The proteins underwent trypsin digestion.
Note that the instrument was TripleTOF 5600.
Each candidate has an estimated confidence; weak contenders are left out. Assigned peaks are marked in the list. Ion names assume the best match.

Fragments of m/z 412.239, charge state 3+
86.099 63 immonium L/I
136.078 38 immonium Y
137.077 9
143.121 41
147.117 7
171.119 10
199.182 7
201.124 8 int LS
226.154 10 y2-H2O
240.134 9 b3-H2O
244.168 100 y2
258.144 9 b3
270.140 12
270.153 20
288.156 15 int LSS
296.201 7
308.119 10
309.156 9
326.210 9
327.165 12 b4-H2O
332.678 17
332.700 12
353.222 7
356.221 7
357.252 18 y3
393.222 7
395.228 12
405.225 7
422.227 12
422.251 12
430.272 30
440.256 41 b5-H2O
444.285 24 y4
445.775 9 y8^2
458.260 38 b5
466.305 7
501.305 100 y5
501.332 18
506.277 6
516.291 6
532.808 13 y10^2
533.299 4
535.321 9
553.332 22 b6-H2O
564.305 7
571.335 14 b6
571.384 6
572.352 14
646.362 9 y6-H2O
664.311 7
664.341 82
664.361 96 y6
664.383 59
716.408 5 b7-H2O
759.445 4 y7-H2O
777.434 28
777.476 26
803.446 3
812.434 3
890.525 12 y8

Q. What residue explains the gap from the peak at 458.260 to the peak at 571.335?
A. Spacing 113.075 -> leucine or isoleucine (L/I), residue mass 113.084.

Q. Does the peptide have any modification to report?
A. No reportable modification.

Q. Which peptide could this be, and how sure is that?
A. GLSSLLYGSIPK, 99%